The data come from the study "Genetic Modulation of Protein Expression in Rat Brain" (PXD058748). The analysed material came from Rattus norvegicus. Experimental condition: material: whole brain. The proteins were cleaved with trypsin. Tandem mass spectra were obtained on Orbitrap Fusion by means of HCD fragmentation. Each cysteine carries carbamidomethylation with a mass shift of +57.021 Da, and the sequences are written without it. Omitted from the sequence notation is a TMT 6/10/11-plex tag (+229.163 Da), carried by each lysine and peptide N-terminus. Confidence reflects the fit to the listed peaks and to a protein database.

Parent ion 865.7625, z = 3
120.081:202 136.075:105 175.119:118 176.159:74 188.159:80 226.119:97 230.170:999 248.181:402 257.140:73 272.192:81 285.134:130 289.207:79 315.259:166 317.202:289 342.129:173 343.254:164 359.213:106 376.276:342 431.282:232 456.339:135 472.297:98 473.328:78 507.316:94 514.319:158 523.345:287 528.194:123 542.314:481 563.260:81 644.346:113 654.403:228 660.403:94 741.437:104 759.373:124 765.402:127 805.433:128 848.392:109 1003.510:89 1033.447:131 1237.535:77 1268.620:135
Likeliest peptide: ILM(+15.99)DSPEDADIFHTEEMK (90%)
PTMs: oxidation on M3; Elemental formula: C107[13C]8H181N23[15N]2O38S2; Calculated monoisotopic mass: 2594.2650 Da; Precursor error: +0.3 ppm; Explained intensity: 46%; Bond coverage: 7 of 17; Species: Rattus norvegicus
Peak assignments:
- y1, 376.276
- y2, 507.316
- y4, 765.402
- y6, 1003.510
- b1, 343.254
- b2, 456.339
- b5, 805.433
- b4-CH4SO, 654.403
- b5-CH4SO, 741.437
- b10-CH4SO, 1268.620
- a1, 315.259
- int(PED), 342.129
- int(PEDAD), 528.194
- Imm-F, 120.081
- cleaved tag, 230.170